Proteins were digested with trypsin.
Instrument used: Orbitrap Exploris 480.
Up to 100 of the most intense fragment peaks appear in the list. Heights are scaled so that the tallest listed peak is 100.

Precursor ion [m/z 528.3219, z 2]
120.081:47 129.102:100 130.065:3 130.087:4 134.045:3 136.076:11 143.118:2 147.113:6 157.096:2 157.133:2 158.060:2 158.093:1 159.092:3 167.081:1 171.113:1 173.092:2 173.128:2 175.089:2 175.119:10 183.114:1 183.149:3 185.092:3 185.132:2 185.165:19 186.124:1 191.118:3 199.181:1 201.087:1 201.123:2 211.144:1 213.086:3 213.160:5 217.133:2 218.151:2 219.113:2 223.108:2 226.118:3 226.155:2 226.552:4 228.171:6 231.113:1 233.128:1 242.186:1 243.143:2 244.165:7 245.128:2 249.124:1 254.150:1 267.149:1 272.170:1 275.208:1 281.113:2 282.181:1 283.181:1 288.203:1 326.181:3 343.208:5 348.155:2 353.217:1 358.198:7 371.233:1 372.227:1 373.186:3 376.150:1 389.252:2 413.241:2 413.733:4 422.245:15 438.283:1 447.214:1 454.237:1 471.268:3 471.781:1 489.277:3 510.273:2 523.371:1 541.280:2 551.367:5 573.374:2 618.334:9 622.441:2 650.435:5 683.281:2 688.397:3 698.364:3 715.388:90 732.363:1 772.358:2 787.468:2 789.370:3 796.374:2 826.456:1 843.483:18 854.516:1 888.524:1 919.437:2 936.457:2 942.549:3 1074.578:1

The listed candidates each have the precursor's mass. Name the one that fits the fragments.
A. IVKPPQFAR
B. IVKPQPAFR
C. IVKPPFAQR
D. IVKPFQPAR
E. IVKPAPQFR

D - IVKPFQPAR.

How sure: 0.99
Assignments:
120.08,F immonium
158.09,y1-NH3
175.12,y1
185.17,a2
211.14,b4-NH3++
213.16,b2
217.13,internal PF-CO
226.12,internal QP
226.16,internal KP
228.17,internal VK
245.13,internal PF
326.18,y3-NH3
343.21,y3
358.20,y6++
373.19,internal PFQ
413.73,y7-NH3++
422.25,y7++
454.24,y4-NH3
471.27,y4
471.78,y8++
541.28,internal PFQPA
618.33,y5
698.36,y6-NH3
715.39,y6
826.46,y7-NH3
843.48,y7
942.55,y8